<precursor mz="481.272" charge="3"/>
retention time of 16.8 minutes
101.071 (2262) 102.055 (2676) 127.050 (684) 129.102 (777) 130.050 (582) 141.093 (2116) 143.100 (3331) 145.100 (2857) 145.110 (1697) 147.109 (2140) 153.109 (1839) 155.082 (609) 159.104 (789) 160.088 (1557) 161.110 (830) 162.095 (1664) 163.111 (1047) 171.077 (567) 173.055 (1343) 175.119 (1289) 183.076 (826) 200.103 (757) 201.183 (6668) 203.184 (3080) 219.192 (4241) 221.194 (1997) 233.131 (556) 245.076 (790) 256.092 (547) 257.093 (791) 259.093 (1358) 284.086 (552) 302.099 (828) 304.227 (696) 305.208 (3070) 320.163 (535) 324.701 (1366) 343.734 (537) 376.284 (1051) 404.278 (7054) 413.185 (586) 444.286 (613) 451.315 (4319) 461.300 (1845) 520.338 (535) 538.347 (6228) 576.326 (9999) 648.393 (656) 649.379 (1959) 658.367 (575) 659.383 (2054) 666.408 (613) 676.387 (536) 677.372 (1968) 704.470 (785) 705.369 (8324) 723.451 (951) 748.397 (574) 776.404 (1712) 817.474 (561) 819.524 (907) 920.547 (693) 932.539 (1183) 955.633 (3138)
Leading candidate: [iTRAQ8plex]-VGDEAQSK[iTRAQ8plex] (high, 99%)
Explained intensity: 48% | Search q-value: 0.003 | Cleavage: one end was not made by the enzyme
Peak labels:
101.071 (2262) [imm(Q)] 102.055 (2676) [imm(E)] 127.050 (684) [none] 129.102 (777) [none] 130.050 (582) [none] 141.093 (2116) [none] 143.100 (3331) [none] 145.100 (2857) [none] 145.110 (1697) [none] 147.109 (2140) [none] 153.109 (1839) [none] 155.082 (609) [none] 159.104 (789) [none] 160.088 (1557) [none] 161.110 (830) [none] 162.095 (1664) [none] 163.111 (1047) [none] 171.077 (567) [none] 173.055 (1343) [none] 175.119 (1289) [none] 183.076 (826) [none] 200.103 (757) [none] 201.183 (6668) [none] 203.184 (3080) [none] 219.192 (4241) [none] 221.194 (1997) [none] 233.131 (556) [none] 245.076 (790) [none] 256.092 (547) [none] 257.093 (791) [none] 259.093 (1358) [none] 284.086 (552) [GDE-18 internal] 302.099 (828) [GDE internal] 304.227 (696) [none] 305.208 (3070) [whole tag] 320.163 (535) [none] 324.701 (1366) [y_3-18(2+)] 343.734 (537) [none] 376.284 (1051) [a_1] 404.278 (7054) [b_1] 413.185 (586) [none] 444.286 (613) [none] 451.315 (4319) [y_1] 461.300 (1845) [b_2] 520.338 (535) [y_2-18] 538.347 (6228) [y_2] 576.326 (9999) [b_3] 648.393 (656) [y_3-18] 649.379 (1959) [y_3-17] 658.367 (575) [none] 659.383 (2054) [none] 666.408 (613) [y_3] 676.387 (536) [none] 677.372 (1968) [a_4] 704.470 (785) [none] 705.369 (8324) [b_4] 723.451 (951) [none] 748.397 (574) [none] 776.404 (1712) [b_5] 817.474 (561) [none] 819.524 (907) [none] 920.547 (693) [none] 932.539 (1183) [none] 955.633 (3138) [none]

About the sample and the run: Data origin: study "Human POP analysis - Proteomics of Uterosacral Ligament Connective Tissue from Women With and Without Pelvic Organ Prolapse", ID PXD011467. The sample comes from Homo sapiens. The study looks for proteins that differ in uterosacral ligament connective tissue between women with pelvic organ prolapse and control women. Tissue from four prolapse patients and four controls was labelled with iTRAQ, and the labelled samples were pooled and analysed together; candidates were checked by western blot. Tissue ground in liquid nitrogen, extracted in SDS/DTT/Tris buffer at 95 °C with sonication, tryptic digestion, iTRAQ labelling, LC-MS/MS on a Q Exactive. The sample: material: uterosacral ligament connective tissue. enzyme=trypsin. The measurements were made on Q Exactive.